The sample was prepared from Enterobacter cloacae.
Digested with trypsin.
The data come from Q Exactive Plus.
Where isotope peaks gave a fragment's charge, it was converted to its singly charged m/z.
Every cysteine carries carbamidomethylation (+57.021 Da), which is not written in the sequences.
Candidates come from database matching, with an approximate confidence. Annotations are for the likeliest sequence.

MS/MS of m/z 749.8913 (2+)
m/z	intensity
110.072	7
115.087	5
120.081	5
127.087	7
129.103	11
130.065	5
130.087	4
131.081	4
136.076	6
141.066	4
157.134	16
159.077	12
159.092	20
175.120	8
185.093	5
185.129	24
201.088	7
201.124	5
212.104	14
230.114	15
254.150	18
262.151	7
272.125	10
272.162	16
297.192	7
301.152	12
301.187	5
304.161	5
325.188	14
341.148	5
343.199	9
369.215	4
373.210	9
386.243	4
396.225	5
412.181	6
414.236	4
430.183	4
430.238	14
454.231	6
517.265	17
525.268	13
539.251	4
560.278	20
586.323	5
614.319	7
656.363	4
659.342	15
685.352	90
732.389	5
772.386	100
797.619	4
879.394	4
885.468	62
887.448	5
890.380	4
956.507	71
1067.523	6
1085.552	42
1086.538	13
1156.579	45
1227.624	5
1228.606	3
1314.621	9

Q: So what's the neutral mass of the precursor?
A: The expression (m/z − 1.00728) × 2 evaluates to 1497.768 Da.

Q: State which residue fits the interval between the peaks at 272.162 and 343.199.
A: The peaks are 71.037 apart, matching alanine (A) with residue mass 71.037.

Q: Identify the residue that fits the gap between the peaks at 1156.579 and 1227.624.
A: gap=71.045; residue=alanine (A); residue mass=71.037

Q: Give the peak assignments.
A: 373.21 is y3, 517.27 is y5, 685.35 is y7, 772.39 is y8, 885.47 is y9, 956.51 is y10, 1085.55 is y11, 1156.58 is y12, 1227.62 is y13, 185.13 is b2, 272.16 is b3, 343.20 is b4, 414.24 is b5, 614.32 is b7, 129.10 is y1-H2O, 130.09 is y1-NH3, 254.15 is b3-H2O, 325.19 is b4-H2O, 396.23 is b5-H2O, 525.27 is b6-H2O, 157.13 is a2, 386.24 is a5, 586.32 is a7, 131.08 is AS-CO internal, 141.07 is AS-H2O internal, 159.08 is AS internal, 185.09 is SP internal, 201.09 is AE internal, 201.12 is LS internal, 212.10 is ASA-H2O internal, 230.11 is ASA internal, 272.13 is AAE internal, 301.15 is ASAA internal, 369.22 is ALSP internal, 539.25 is PASGPE internal

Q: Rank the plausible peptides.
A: LASAAEALSPASGPEK
Conf.: 99%

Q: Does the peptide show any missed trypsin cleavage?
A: Count: 0.